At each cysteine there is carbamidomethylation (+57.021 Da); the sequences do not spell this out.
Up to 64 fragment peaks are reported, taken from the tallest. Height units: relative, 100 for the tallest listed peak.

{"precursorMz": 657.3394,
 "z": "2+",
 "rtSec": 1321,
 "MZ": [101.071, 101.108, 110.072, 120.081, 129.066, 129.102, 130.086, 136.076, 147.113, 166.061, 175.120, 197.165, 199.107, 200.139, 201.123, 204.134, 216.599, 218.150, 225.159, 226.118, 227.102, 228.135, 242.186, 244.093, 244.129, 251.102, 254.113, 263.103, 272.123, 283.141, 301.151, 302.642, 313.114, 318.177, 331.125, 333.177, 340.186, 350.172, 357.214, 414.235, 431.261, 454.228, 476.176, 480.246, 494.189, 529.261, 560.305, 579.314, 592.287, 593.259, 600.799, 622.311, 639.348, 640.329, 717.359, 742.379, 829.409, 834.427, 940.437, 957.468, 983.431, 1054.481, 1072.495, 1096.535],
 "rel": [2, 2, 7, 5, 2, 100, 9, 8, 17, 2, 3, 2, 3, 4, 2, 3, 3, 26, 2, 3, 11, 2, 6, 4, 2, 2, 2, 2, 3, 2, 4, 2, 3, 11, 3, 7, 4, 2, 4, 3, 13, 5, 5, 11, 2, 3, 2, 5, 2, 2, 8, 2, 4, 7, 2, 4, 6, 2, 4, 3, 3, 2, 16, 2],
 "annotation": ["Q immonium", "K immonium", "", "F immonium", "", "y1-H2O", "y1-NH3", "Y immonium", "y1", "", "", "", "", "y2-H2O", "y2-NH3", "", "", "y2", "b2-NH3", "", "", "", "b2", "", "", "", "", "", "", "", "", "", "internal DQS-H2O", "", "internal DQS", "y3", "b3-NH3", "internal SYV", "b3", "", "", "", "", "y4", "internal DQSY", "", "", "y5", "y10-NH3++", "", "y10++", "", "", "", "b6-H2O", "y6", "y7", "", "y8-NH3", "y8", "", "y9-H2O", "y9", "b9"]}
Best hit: LKDQSYVFDAK - almost certain
Modified residues: none | Calculated mass: 1312.6663 Da | Share of listed intensity explained: 69% | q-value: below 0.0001 | Taxon: Echinococcus multilocularis | Order taken from the database: none

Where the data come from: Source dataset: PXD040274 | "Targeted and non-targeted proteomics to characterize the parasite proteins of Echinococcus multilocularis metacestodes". Sample source (organism): Echinococcus multilocularis. The protease here was trypsin. MS2 fragmentation method: HCD.